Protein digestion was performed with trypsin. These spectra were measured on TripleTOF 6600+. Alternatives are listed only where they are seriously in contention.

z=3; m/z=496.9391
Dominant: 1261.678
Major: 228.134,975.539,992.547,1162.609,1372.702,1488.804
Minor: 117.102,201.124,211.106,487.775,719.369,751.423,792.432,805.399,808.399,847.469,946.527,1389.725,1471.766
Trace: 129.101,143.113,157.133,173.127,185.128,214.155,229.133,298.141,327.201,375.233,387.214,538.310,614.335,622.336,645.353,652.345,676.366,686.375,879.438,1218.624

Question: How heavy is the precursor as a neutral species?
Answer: With 1.00728 as the proton mass, (m/z − 1.00728) × 3 = 1487.795 Da.

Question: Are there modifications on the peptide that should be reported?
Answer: The answer is no.

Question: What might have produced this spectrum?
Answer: VQVSEVKDTQVTR
Reliability: 99%

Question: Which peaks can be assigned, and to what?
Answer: [(375.233, "y3"), (719.369, "y6"), (847.469, "y7"), (946.527, "y8"), (1162.609, "y10"), (1261.678, "y11"), (1389.725, "y12"), (228.134, "b2"), (327.201, "b3"), (622.336, "y11-H2O++"), (1372.702, "y12-NH3"), (686.375, "y12-H2O++"), (211.106, "b2-NH3"), (1488.804, "parent"), (173.127, "internal VT-CO"), (201.124, "internal VT")]

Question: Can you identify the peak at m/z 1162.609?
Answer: Identity of m/z 1162.609: y10 - the last 10 residues (SEVKDTQVTR), charge 1+.

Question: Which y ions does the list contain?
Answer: y3, y6, y7, y8, y10, y11 and y12.

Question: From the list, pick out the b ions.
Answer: b2 and b3.

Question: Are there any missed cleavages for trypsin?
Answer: The enzyme failed to cut after K7, giving a count of 1.